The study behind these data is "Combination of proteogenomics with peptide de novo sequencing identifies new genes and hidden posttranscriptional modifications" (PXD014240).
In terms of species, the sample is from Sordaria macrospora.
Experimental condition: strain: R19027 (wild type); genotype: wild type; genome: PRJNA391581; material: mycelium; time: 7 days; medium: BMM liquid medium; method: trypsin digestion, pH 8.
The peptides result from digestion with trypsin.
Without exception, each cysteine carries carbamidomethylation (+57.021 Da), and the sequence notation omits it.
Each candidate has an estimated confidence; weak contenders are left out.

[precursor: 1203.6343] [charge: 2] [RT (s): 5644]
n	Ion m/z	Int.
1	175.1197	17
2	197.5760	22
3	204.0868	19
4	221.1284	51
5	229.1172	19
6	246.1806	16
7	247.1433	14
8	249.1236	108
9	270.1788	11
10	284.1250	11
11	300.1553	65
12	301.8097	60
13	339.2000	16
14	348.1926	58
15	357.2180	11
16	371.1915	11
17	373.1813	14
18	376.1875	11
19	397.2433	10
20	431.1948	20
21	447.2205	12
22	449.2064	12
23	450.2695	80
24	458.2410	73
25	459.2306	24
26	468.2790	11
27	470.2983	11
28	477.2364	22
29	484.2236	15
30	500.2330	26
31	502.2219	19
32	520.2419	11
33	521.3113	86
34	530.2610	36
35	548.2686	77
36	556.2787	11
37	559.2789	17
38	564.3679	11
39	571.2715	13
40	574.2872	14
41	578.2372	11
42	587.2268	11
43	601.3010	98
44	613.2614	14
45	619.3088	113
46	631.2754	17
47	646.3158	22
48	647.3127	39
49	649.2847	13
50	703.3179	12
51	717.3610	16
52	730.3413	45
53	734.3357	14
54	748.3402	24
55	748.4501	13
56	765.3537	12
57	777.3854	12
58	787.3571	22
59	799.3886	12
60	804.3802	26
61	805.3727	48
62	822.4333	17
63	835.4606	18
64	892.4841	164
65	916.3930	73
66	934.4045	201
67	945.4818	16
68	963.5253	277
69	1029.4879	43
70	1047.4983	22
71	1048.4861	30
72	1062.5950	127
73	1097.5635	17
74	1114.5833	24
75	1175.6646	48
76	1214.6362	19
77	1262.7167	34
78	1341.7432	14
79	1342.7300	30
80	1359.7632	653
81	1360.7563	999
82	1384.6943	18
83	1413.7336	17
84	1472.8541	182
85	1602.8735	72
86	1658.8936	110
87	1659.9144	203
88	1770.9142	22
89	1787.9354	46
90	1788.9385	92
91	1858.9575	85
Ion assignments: 246.1806 is y2; 450.2695 is y4; 521.3113 is y5; 748.4501 is y7; 835.4606 is y8; 892.4841 is y9; 963.5253 is y10; 1062.5950 is y11; 1175.6646 is y12; 1262.7167 is y13; 1359.7632 is y14; 1472.8541 is y15; 1658.8936 is y17; 1787.9354 is y18; 1858.9575 is y19; 249.1236 is b2; 348.1926 is b3; 477.2364 is b4; 548.2686 is b5; 619.3088 is b6; 748.3402 is b7; 805.3727 is b8; 934.4045 is b9; 1047.4983 is b10; 1341.7432 is y14-H2O; 1342.7300 is y14-NH3; 1770.9142 is y18-NH3; 459.2306 is b4-H2O; 530.2610 is b5-H2O; 601.3010 is b6-H2O; 730.3413 is b7-H2O; 787.3571 is b8-H2O; 916.3930 is b9-H2O; 1029.4879 is b10-H2O; 221.1284 is a2; 229.1172 is int VE; 247.1433 is int FV; 300.1553 is int VEA; 371.1915 is int VEAA; 376.1875 is int FVE; 397.2433 is int PSLV; 447.2205 is int FVEA; 468.2790 is int PSLVA; 1360.7563 is y14 isotope; 1788.9385 is y18 isotope
Proposed sequence: TFVEAAEGELPSLVAGSNIAGFVK
Probability: 99%
Calculated monoisotopic mass: 2405.2478 Da
Explained intensity: 80%
Bonds covered: 19 of 23
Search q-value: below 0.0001
Taxon: Sordaria macrospora
Precursor neutral mass: 2405.254 Da
Order not fixed by the main ion series: T1-F2, N18-I19, G21-F22, V23-K24